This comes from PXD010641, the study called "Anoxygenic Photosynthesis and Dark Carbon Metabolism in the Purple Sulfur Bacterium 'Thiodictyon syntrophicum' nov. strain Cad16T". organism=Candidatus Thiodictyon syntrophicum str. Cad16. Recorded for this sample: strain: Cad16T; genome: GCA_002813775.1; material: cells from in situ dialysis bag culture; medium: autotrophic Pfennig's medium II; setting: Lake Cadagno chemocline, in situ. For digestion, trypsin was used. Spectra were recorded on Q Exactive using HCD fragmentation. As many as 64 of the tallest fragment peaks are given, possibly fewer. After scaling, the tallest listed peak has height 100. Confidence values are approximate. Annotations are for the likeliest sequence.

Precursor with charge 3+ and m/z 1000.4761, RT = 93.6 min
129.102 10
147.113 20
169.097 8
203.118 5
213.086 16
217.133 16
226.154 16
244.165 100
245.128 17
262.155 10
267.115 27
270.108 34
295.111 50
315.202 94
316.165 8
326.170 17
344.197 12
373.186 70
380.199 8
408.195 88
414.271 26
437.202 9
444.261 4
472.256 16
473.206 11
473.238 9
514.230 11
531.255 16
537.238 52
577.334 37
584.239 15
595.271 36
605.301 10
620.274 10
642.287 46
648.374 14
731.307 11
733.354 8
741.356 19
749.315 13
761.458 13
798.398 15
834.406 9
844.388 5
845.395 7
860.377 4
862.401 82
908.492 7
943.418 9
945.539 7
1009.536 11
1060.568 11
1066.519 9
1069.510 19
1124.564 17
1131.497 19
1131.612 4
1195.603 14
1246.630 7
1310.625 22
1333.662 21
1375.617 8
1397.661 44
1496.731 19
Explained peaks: 147.113 -> y1 +K | 244.165 -> y2 +P | 315.202 -> y3 +A | 414.271 -> y4 +V | 577.334 -> y5 +Y | 648.374 -> y6 +A | 761.458 -> y7 +L | 908.492 -> y8 +M(+15.99) | 1009.536 -> y9 +T | 1124.564 -> y10 +D | 1195.603 -> y11 +A | 1310.625 -> y12 +D | 1397.661 -> y13 +S | 1496.731 -> y14 +V | 1069.510 -> y20++ | 295.111 -> b2 +M(+15.99)F | 408.195 -> b3 +I | 537.238 -> b4 +E | 749.315 -> b6 +PD | 862.401 -> b7 +L | 1131.497 -> b10 +PGD | 1375.617 -> b12 +PF | 129.102 -> y1-H2O | 226.154 -> y2-H2O | 945.539 -> y9-CH4SO | 1060.568 -> y10-CH4SO | 1246.630 -> y12-CH4SO | 1333.662 -> y13-CH4SO | 344.197 -> b3-CH4SO | 473.238 -> b4-CH4SO | 731.307 -> b6-H2O | 798.398 -> b7-CH4SO | 844.388 -> b7-H2O | 267.115 -> a2 | 380.199 -> a3 | 834.406 -> a7 | 169.097 -> internal AP | 213.086 -> internal PD | 217.133 -> internal PF-CO | 245.128 -> internal PF | 270.108 -> internal PGD | 326.170 -> internal PDL | 373.186 -> internal PFQ | 472.256 -> internal PFQV | 514.230 -> internal PGDPF | 595.271 -> internal PDLPGD | 642.287 -> internal PGDPFQ
Top hit: M(+15.99)FIEPDLPGDPFQVSDADTM(+15.99)LAYVAPK 99%
Modifications: oxidation on M1 and oxidation on M20
Formula: C135H203N29O44S2
Calculated monoisotopic mass: 2998.3980 Da
Taxon: Candidatus Thiodictyon
Observed mass: 2998.406 Da
Residues the ladder does not order: M1-F2, P5-D6, P8-D10, P11-F12